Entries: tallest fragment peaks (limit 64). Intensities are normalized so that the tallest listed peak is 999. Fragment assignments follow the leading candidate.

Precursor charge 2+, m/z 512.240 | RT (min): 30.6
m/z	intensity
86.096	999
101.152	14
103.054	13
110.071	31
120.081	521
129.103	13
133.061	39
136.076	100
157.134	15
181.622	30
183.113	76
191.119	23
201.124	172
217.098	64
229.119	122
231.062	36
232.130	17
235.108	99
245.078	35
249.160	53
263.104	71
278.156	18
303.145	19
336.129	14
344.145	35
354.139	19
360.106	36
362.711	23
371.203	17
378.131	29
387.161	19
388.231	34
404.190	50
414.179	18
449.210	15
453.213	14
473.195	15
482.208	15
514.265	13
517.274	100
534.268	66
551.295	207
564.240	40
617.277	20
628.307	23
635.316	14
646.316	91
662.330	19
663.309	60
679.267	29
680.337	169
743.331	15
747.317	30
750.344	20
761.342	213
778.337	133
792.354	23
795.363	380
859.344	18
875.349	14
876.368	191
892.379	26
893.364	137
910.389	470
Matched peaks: {"y1+ +N": 133.061, "y2+ +V": 232.130, "y3+ +R": 388.231, "y4+ +Y": 551.295, "y5+ +E": 680.337, "y6+ +D": 795.363, "y7+ +D": 910.389, "b2+ +ID": 229.119, "b3+ +D": 344.145, "b6+ +EYR": 792.354, "y3-NH3+": 371.203, "y4-NH3+": 534.268, "y5-H2O+": 662.330, "y5-NH3+": 663.309, "y6-NH3+": 778.337, "y7-H2O+": 892.379, "y7-NH3+": 893.364, "a2+": 201.124, "internal DD": 231.062, "internal DE": 245.078, "internal DDE": 360.106, "internal DEYR": 564.240, "imm L/I": 86.096, "imm Y": 136.076}
Best match: IDDEYRVN - 99%
Mods: none
Backbone bonds with an ion: 7 of 7
Observed mass: 1022.465 Da
Residues the ladder does not order: none

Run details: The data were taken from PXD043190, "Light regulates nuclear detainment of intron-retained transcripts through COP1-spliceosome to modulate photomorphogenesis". The material is from Arabidopsis thaliana. Conditions of this sample: genotype: DCS1 overexpression (YFP tag); treatment: immunoprecipitation bait DCS1 (YFP tag). Proteolytic enzyme: trypsin. The fragmentation method was HCD, and the measurements were made on Orbitrap Fusion.